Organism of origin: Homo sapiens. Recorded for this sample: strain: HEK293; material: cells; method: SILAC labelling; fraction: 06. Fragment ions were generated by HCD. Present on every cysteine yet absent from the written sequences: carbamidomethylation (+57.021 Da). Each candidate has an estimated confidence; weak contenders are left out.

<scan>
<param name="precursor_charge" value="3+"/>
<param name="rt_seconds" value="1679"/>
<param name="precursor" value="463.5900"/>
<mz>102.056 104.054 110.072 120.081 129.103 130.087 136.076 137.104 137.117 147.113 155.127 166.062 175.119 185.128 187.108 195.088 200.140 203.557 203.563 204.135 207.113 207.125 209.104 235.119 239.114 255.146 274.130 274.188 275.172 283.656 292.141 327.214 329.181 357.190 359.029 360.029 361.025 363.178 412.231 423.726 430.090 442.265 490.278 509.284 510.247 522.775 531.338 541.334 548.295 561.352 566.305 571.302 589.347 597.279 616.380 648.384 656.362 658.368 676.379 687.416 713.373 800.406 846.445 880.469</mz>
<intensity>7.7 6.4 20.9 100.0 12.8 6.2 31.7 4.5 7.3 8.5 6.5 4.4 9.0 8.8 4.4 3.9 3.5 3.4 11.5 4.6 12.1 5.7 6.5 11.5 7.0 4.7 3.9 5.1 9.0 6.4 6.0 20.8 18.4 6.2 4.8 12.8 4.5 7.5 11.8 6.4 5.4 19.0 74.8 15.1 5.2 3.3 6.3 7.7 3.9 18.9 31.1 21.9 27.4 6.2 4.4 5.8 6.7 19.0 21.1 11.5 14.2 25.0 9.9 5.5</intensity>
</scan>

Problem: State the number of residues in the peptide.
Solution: Its length is 13 residues.

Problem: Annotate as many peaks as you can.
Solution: 147.11 -> y1; 204.14 -> y2; 275.17 -> y3; 412.23 -> y4; 509.28 -> y5; 255.15 -> y5^2; 566.31 -> y6; 283.66 -> y6^2; 713.37 -> y7; 357.19 -> y7^2; 800.41 -> y8; 327.21 -> b3; 490.28 -> b4; 589.35 -> b5; 676.38 -> b6; 880.47 -> b8; 129.10 -> y1-H2O; 130.09 -> y1-NH3; 187.11 -> y2-NH3; 658.37 -> b6-H2O; 561.35 -> a5; 648.38 -> a6; 207.13 -> internal PH-CO; 209.10 -> internal HA; 235.12 -> internal PH; 292.14 -> internal GPH; 363.18 -> internal GPHA; 110.07 -> immonium H; 120.08 -> immonium F; 136.08 -> immonium Y

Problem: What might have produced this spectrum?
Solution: RVAYVSFGPHAGK
Confidence: 0.99
Not ruled out: -